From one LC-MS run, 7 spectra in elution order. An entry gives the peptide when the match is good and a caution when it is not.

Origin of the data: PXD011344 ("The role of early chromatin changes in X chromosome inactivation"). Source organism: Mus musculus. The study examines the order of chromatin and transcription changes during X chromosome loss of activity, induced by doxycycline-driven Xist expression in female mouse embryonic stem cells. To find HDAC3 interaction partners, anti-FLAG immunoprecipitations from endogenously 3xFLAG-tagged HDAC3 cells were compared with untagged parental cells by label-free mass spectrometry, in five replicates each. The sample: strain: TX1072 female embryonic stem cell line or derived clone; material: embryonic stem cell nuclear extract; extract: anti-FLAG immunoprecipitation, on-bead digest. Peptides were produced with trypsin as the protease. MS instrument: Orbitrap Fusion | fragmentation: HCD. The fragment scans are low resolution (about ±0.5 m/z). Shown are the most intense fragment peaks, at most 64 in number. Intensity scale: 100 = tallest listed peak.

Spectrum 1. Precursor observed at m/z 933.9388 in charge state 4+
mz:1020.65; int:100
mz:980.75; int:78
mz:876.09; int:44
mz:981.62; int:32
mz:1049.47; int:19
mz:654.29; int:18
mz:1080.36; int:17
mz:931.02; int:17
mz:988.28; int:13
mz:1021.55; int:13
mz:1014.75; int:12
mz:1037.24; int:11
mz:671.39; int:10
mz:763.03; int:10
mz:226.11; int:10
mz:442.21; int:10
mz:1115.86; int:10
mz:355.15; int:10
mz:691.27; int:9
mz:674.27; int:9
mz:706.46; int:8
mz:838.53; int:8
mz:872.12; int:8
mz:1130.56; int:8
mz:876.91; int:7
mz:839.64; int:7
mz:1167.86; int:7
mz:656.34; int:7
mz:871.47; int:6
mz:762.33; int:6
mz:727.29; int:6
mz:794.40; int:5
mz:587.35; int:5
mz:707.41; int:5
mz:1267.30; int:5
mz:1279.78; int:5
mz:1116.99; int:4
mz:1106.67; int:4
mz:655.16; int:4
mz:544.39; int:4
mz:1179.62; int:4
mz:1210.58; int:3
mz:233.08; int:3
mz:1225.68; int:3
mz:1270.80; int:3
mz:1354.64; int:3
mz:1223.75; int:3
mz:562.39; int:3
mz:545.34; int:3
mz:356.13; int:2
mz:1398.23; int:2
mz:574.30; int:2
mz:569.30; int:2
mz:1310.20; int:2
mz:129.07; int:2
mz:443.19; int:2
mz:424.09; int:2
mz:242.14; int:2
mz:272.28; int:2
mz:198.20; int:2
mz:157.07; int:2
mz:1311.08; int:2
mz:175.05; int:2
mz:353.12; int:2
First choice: MTPQESPPASSSSSQAAQPVSSHVETASQGHVGSQ(deam)PR (prob. 60%) / MTPQESPPASSSSSQAAQPVSSHVETASQGHVGSQPR with an M+1 precursor (prob. 20%) / MTPQESPPASSSSSQAAQPVSSHVETASQ(deam)GHVGSQPR (prob. 10%)
Identified fragments for the first candidate:
175.05: y1 +R
272.28: y2 +P
838.53: y8
1225.68: y12
1354.64: y13 +E
980.75: y19++
654.29: y19+++
1080.36: y21++ +AQ
1115.86: y22++ +A
1223.75: y24++ +SQ
1267.30: y25++ +S
988.28: y30+++
1020.65: y31+++ +P
1049.47: y32+++ +S
233.08: b2 +MT
587.35: b5 +PQE
674.27: b6 +S
157.07: y1-H2O
1106.67: y11-H2O
691.27: y20-H2O+++
1014.75: y31-H2O+++
569.30: b5-H2O
656.34: b6-H2O

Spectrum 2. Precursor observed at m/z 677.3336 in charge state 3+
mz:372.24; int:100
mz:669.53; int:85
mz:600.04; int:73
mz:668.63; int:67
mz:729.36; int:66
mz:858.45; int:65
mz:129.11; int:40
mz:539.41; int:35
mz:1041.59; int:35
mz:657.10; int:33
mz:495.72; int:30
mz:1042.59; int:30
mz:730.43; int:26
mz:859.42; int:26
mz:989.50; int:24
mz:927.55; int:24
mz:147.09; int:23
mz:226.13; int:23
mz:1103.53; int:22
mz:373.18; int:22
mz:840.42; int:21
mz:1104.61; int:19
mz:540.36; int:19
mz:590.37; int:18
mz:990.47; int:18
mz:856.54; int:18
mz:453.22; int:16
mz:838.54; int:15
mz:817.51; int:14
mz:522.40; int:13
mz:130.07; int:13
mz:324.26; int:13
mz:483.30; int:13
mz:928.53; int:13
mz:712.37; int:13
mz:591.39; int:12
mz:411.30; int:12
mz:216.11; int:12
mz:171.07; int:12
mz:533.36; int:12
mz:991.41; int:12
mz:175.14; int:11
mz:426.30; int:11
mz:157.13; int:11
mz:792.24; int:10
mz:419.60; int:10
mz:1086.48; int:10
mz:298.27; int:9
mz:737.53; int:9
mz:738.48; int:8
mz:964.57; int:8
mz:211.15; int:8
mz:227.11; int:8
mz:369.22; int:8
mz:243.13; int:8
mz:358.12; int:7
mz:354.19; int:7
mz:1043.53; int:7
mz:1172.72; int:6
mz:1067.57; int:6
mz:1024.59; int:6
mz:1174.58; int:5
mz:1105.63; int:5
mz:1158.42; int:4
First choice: KSPLIESTANMENN(deam)QPQK (prob. 35%) / KSPLIESTANMEN(deam)NQPQK (prob. 30%) / KSPLIESTANMENNQ(deam)PQK (prob. 25%)
Positional isomers that this scan does not fully resolve.
Identified fragments for the first candidate:
147.09: y1 +K
372.24: y3 +PQ
729.36: y6 +NN(deam)Q
858.45: y7 +E
989.50: y8 +M
495.72: y8++
1103.53: y9 +N
1174.58: y10 +A
216.11: b2 +KS
157.13: b3++ +P
426.30: b4 +L
539.41: b5 +I
668.63: b6 +E
856.54: b8 +ST
927.55: b9 +A
1041.59: b10 +N
1172.72: b11 +M
129.11: y1-H2O
354.19: y3-H2O
483.30: y4-NH3
712.37: y6-NH3
840.42: y7-H2O
1086.48: y9-NH3
522.40: b5-NH3
838.54: b8-H2O
1024.59: b10-NH3
737.53: y13-H2O++ or b7-H2O
373.18: y3 iso1
730.43: y6 iso1
928.53: b9 iso1
990.47: y8 iso1
1104.61: y9 iso1

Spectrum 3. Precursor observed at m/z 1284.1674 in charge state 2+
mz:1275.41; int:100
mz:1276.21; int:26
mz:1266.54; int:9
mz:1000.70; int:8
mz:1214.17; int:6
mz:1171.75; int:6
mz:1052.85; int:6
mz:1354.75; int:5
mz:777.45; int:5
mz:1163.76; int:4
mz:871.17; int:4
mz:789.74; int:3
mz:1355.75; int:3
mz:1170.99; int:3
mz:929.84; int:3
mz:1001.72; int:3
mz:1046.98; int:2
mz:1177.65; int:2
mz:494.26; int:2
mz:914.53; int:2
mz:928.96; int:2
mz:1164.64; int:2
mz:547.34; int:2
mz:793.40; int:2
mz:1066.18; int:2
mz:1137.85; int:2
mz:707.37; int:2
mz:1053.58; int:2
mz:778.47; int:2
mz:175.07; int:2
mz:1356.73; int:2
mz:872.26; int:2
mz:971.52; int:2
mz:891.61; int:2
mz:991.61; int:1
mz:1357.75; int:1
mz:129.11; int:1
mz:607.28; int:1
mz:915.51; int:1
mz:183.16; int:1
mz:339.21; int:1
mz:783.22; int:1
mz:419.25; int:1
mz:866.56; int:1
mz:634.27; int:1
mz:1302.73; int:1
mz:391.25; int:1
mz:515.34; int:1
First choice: QPPIQSTAGAVPVRNEKGEISMEK with an M+1 precursor (prob. 85%)
Mods: none | Calculated monoisotopic mass: 2565.3221 Da | Explained intensity: 2% | Bond coverage: 2 of 23 | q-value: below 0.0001
Identified fragments:
494.26: y4
1170.99: y22++

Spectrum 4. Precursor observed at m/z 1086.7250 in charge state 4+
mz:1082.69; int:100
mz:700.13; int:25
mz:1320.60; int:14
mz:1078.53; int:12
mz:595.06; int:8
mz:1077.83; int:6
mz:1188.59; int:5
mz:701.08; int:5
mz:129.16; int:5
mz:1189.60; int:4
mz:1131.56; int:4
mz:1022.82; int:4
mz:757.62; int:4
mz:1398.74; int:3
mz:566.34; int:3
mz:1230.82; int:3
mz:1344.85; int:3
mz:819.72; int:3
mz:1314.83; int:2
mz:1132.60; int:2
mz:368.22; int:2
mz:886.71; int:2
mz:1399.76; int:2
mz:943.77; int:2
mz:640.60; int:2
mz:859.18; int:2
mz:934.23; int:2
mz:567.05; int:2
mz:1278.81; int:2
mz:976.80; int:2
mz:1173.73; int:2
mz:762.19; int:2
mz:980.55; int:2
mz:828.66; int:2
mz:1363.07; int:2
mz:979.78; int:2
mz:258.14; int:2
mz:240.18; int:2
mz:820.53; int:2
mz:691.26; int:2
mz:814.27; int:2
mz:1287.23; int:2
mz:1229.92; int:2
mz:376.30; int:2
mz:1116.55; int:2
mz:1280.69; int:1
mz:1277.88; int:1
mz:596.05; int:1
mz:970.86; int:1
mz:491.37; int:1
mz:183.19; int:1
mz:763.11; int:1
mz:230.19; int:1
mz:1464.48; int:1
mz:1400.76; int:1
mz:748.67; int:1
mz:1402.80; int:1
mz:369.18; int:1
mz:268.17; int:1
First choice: QEKPVNGEDKGDSGVDTQNSEGNADEEDPLGPNCYYDKTK with an M+1 precursor (prob. 35%) / QEKPVN(deam)GEDKGDSGVDTQNSEGNADEEDPLGPNCYYDKTK (prob. 25%) / QEKPVNGEDKGDSGVDTQNSEGN(deam)ADEEDPLGPNCYYDKTK (prob. 5%) / QEKPVNGEDKGDSGVDTQ(deam)NSEGNADEEDPLGPNCYYDKTK (prob. 5%)
Identified fragments for the first candidate:
1131.56: y9
566.34: y9++
1188.59: y10 +G
595.06: y10++
1398.74: y12 +PL
700.13: y12++
757.62: y13++ +D
886.71: y15++ +EE
1344.85: y24++
129.16: y1-H2O
368.22: b3-H2O
1132.60: y9 iso1
1189.60: y10 iso1
1399.76: y12 iso1

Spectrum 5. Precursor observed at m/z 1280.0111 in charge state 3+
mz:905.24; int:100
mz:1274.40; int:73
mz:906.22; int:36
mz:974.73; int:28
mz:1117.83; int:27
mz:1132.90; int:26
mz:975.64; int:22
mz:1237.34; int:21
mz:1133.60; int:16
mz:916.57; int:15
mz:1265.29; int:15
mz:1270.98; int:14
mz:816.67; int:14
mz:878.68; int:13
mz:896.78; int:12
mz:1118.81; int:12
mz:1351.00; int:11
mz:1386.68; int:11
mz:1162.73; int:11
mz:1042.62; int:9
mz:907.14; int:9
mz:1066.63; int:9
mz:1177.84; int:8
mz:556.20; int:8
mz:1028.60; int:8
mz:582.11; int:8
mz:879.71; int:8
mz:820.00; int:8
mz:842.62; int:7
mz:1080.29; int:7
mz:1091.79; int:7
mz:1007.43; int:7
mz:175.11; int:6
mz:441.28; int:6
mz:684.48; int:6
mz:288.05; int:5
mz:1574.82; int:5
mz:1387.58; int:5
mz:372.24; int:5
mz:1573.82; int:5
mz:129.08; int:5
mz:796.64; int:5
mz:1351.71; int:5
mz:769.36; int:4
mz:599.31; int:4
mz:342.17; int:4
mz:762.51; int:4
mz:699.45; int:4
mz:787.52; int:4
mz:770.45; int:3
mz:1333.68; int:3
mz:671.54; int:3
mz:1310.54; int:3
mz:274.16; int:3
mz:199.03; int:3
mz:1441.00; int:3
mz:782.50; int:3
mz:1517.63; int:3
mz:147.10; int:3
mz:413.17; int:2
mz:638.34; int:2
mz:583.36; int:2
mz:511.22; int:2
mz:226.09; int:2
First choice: TNRPLPPPPSQRPAEQPPVVGQVQEAPSIGLNNSHK with an M+1 precursor (prob. 85%)
Mods: none | Calculated monoisotopic mass: 3836.0082 Da | Explained intensity: 15% | Bond coverage: 9 of 35 | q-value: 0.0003
Identified fragments:
147.10: y1 +K
599.31: y5
769.36: y7 +GL
1066.63: y10 +PSI
372.24: b3 +TNR
671.54: b12++
820.00: b15++ +PAE
1351.00: b25++
1386.68: b26++ +A
1042.62: b30+++
129.08: y1-H2O
1117.83: y32-H2O+++
199.03: b2-NH3
441.28: a4

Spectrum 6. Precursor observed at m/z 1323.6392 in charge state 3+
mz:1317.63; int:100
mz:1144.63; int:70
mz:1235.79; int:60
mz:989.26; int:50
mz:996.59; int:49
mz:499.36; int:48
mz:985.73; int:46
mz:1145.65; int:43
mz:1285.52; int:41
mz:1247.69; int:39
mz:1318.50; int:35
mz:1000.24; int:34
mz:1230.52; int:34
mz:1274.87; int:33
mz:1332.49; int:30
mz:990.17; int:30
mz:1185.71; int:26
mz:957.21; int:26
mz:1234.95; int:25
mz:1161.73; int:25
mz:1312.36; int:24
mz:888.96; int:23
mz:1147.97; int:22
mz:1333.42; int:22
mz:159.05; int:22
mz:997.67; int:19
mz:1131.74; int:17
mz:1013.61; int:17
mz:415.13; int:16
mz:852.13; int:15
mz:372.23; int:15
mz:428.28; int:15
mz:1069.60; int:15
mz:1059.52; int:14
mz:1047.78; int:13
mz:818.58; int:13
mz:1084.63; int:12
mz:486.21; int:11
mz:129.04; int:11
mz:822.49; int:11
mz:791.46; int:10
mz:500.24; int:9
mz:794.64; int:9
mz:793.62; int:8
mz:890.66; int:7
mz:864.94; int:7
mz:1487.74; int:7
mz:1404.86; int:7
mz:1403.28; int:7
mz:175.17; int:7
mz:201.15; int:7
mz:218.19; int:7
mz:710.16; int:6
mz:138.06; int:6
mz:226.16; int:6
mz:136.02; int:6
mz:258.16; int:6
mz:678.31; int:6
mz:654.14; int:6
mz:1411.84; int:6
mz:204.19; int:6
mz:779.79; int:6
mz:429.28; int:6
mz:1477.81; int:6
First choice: DLWASKSDNEETLGRPAQPPNAGESPHSPGVEDAPIAK with an M+1 precursor (prob. 50%) / DLWASKSDN(deam)EETLGRPAQPPNAGESPHSPGVEDAPIAK (prob. 15%) / DLWASKSDNEETLGRPAQPPN(deam)AGESPHSPGVEDAPIAK (prob. 10%)
Identified fragments for the first candidate:
218.19: y2 +AK
428.28: y4 +PI
499.36: y5 +A
372.23: y7++ +ED
996.59: y10 +PGV
1404.86: y14
985.73: y20++
864.94: y26+++
1411.84: y28++ +ET
1161.73: y34+++
1185.71: y35+++ +A
1247.69: y36+++ +W
415.13: b3 +DLW
486.21: b4 +A
852.13: b15++
1000.24: b18++ +PAQ
793.62: b22+++
1274.87: b37+++
129.04: y1-H2O
1477.81: b28-H2O++
159.05: W immonium
429.28: y4 iso1
500.24: y5 iso1
997.67: y10 iso1

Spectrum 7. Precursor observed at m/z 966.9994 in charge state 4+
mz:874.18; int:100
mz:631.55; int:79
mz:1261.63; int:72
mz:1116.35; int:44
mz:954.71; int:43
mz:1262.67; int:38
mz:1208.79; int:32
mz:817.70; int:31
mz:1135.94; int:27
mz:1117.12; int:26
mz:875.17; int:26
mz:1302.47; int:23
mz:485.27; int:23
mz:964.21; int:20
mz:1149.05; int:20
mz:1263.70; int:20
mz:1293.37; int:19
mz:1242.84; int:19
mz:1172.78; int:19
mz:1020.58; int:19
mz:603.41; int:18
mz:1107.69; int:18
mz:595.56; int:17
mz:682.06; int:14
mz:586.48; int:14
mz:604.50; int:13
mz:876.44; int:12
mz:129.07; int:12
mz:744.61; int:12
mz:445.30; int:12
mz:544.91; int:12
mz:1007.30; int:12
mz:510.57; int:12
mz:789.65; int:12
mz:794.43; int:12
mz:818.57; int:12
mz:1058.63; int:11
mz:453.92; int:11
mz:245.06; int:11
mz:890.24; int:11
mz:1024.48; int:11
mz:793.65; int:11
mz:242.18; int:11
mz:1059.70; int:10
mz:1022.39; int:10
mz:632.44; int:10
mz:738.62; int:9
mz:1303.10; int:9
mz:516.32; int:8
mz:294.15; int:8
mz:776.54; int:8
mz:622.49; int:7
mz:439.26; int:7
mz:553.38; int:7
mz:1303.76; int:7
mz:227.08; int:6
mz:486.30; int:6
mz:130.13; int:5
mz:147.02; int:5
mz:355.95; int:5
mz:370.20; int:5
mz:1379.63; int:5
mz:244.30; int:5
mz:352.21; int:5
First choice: ILRDVHTALSTPGSGQLPGTNDLASTPGSGSSSVSAGLQK with an M+1 precursor (prob. 90%)
Mods: none | Calculated monoisotopic mass: 3862.9661 Da | Explained intensity: 58% | Bond coverage: 17 of 39
Identified fragments:
147.02: y1 +K
445.30: y4 +GLQ
516.32: y5 +A
603.41: y6 +S
352.21: y7++ +V
789.65: y8 +S
876.44: y9 +S
1020.58: y11 +GS
1107.69: y12 +S
1261.63: y14 +PG
631.55: y14++
1208.79: y26++
227.08: b2 +IL
453.92: b8++
510.57: b9++ +L
874.18: b17++
1058.63: b21++
1172.78: b23++ +DL
1302.47: b26++ +AST
129.07: y1-H2O
370.20: y3-H2O
1242.84: b25-H2O++
1293.37: b26-H2O++
744.61: b22+++ or b15-H2O++
817.70: b16++ or y18++
1116.35: y24++ or b22++
1262.67: y14 iso1